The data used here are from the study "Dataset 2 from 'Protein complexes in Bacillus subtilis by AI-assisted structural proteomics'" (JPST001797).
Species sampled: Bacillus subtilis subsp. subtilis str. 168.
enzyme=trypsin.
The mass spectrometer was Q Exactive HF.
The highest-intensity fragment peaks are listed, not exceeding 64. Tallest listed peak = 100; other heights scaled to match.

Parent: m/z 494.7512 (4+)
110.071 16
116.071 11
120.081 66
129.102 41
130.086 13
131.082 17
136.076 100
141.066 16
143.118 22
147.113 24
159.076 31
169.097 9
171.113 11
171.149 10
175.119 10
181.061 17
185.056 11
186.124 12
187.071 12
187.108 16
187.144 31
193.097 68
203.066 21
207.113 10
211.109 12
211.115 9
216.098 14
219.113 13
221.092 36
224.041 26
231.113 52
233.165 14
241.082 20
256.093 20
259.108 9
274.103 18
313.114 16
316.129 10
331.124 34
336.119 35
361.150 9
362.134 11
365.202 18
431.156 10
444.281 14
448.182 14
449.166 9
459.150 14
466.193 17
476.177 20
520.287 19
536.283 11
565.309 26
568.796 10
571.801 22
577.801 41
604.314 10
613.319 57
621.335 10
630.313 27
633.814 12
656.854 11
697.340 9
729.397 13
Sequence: GYDSAGIAVANEQGIHVFK
Probability: 90%
Modified residues: none; Elemental formula: C88H134N24O28; Precursor mass error: -2.1 ppm; Share of listed intensity explained: 41%; Cleavages seen: 7 of 18; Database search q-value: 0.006; Observed mass: 1974.976 Da
Annotation:
* 147.113 = y1
* 536.283 = y9 2+
* 571.801 = y10 2+
* 621.335 = y11 2+
* 656.854 = y12 2+
* 221.092 = b2
* 336.119 = b3
* 129.102 = y1-H2O
* 130.086 = y1-NH3
* 476.177 = b5-H2O
* 193.097 = a2
* 216.098 = internal SAG
* 256.093 = internal DSA-H2O
* 274.103 = internal DSA
* 331.124 = internal DSAG
* 110.071 = imm H
* 120.081 = imm F
* 136.076 = imm Y